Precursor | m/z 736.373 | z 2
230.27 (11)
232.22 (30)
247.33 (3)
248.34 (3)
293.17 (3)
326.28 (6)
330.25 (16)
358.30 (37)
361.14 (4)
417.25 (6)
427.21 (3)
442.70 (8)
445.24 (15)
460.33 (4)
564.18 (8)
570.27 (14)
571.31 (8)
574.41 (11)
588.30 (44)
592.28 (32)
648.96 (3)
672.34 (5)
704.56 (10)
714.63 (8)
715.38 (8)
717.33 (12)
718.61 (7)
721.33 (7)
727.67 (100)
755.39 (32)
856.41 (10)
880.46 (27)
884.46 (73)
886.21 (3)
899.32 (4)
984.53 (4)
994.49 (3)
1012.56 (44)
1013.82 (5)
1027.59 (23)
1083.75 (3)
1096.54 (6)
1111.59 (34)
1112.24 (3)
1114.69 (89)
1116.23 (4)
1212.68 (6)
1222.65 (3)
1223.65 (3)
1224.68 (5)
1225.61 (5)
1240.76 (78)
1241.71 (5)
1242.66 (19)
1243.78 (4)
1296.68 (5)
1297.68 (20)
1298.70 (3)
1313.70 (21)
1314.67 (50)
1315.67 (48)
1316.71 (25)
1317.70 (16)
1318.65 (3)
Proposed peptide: [TMT6plex]-QSFYEQVEGR
Confidence in the match: high
Modified residues: a TMT 6/10/11-plex tag on the N-terminus
Calculated mass: 1470.7306 Da
Share of listed intensity explained: 70%
Bond coverage: 9 of 9
Observed mass: 1470.731 Da
Labelled peaks:
230.27 (11) ?
232.22 (30) y_2
247.33 (3) ?
248.34 (3) ?
293.17 (3) ?
326.28 (6) ?
330.25 (16) a_1
358.30 (37) b_1
361.14 (4) y_3
417.25 (6) a_2
427.21 (3) b_2-H2O
442.70 (8) ?
445.24 (15) b_2
460.33 (4) y_4
564.18 (8) ?
570.27 (14) y_5-H2O
571.31 (8) ?
574.41 (11) b_3-H2O
588.30 (44) y_5
592.28 (32) b_3
648.96 (3) ?
672.34 (5) ?
704.56 (10) ?
714.63 (8) ?
715.38 (8) ?
717.33 (12) y_6
718.61 (7) ?
721.33 (7) ?
727.67 (100) precursor-H2O 2+
755.39 (32) b_4
856.41 (10) ?
880.46 (27) y_7
884.46 (73) b_5
886.21 (3) ?
899.32 (4) ?
984.53 (4) a_6
994.49 (3) b_6-H2O
1012.56 (44) b_6
1013.82 (5) ?
1027.59 (23) y_8
1083.75 (3) ?
1096.54 (6) y_9-H2O
1111.59 (34) b_7
1112.24 (3) ?
1114.69 (89) y_9
1116.23 (4) ?
1212.68 (6) a_8
1222.65 (3) b_8-H2O
1223.65 (3) b_8-NH3
1224.68 (5) ?
1225.61 (5) ?
1240.76 (78) b_8
1241.71 (5) b_8 M+1
1242.66 (19) ?
1243.78 (4) ?
1296.68 (5) ?
1297.68 (20) b_9
1298.70 (3) b_9 M+1
1313.70 (21) ?
1314.67 (50) ?
1315.67 (48) ?
1316.71 (25) ?
1317.70 (16) ?
1318.65 (3) ?

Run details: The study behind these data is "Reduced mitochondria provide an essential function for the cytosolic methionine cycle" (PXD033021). Species sampled: Paratrimastix pyriformis. Conditions of this sample: material: cells; tmt channels: differential centrifugation subcellular fractions (LOPIT). The proteins underwent trypsin digestion. Instrument used: Orbitrap Fusion. Fragmentation used: CID. Expect fragment mass errors of up to 0.5 m/z.